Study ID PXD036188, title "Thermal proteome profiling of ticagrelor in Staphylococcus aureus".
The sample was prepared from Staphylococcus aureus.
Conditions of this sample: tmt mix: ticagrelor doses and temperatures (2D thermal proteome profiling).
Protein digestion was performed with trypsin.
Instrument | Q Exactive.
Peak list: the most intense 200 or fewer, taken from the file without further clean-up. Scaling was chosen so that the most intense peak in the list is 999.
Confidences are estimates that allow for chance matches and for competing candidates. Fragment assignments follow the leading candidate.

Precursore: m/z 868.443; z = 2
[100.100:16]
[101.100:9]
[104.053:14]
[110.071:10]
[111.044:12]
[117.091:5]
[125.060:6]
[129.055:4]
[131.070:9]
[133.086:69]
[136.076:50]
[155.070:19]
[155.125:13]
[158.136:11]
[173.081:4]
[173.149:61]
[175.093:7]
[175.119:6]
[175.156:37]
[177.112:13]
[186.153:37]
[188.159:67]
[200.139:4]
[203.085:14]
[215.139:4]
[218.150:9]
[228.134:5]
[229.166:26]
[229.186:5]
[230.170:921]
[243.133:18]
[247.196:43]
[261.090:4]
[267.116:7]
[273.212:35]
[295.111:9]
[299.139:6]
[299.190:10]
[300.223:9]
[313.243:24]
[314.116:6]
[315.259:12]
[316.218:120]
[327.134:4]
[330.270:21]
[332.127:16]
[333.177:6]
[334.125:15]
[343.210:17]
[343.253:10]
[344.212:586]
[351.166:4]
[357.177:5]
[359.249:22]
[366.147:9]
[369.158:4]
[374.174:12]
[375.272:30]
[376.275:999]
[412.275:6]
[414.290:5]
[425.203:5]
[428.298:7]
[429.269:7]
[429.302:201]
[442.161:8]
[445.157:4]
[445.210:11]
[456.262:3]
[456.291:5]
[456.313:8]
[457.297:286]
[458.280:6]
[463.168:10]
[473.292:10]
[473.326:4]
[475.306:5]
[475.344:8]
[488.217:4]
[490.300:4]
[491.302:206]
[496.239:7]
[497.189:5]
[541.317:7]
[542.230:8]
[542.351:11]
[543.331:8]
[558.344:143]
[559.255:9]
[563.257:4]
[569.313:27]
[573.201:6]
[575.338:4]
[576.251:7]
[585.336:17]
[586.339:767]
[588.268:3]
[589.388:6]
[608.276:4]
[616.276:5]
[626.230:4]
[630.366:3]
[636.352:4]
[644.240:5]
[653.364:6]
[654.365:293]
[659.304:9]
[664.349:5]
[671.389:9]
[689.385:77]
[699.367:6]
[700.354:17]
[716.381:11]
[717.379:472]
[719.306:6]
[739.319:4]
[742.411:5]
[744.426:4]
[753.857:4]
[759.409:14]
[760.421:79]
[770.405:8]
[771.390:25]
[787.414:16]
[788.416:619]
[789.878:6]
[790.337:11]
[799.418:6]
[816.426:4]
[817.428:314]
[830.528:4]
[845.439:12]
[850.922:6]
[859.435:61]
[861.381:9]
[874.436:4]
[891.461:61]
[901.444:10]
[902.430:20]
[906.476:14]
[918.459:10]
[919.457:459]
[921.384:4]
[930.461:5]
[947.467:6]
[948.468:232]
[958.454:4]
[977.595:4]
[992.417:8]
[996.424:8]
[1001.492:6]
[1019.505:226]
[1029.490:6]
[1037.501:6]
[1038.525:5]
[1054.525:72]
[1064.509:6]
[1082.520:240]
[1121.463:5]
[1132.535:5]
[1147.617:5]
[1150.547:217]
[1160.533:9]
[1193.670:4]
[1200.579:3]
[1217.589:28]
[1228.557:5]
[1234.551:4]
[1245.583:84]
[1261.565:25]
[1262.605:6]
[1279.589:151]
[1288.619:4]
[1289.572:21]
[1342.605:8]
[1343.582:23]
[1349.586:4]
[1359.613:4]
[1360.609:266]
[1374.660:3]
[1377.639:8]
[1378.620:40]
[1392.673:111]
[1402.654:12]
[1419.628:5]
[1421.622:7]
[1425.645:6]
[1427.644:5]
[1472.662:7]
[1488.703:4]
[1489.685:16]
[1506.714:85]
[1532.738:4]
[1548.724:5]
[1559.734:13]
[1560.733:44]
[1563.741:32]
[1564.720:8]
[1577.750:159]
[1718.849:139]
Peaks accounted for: y1 +K(tmt) at 376.275; y2 +D at 491.302; y3 +Y at 654.365; y4 +Y at 817.428; y5 +M at 948.468; y6 +A at 1019.505; y7 +M at 1150.547; y8 +E at 1279.589; y9 +L at 1392.673; b1 +(tmt)-N at 344.212; b2 +L at 457.297; b3 +E at 586.339; b4 +M at 717.379; b5 +A at 788.416; b6 +M at 919.457; b7 +Y at 1082.520; b8 +Y at 1245.583; b9 +D at 1360.609; y1-NH3 at 359.249; y2-H2O at 473.292; y3-H2O at 636.352; y4-H2O at 799.418; y5-H2O at 930.461; y6-H2O at 1001.492; y7-H2O at 1132.535; y9-H2O at 1374.660; b3-NH3 at 569.313; b4-H2O at 699.367; b4-NH3 at 700.354; b5-H2O at 770.405; b5-NH3 at 771.390; b6-H2O at 901.444; b6-NH3 at 902.430; b7-H2O at 1064.509; b8-NH3 at 1228.557; b9-H2O at 1342.605; b9-NH3 at 1343.582; a1 at 316.218; a2 at 429.302; a3 at 558.344; a4 at 689.385; a5 at 760.421; a6 at 891.461; a7 at 1054.525; a8 at 1217.589; parent-H2O^2 at 859.435; internal MA at 203.085; internal LE-CO at 215.139; internal LE at 243.133; internal EM at 261.090; internal MY-CO at 267.116; internal MY at 295.111; internal YY-CO at 299.139; internal EMA-H2O at 314.116; internal YY at 327.134; internal EMA at 332.127; internal MAM at 334.125; internal AMY at 366.147; internal LEM at 374.174; internal YYD at 442.161; internal LEMA at 445.210; internal EMAM at 463.168; internal MAMY at 497.189; internal MYYD at 573.201; M immonium at 104.053; Y immonium at 136.076; intact tag at 230.170
Candidate peptides:
  (tmt)-NLEMAMYYDK(tmt) (almost certain)
Molecular formula: C72[13C]8H124N14[15N]2O22S2; Theoretical neutral mass: 1734.8727 Da; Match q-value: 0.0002; Species: Staphylococcus aureus; Measured neutral mass: 1734.871 Da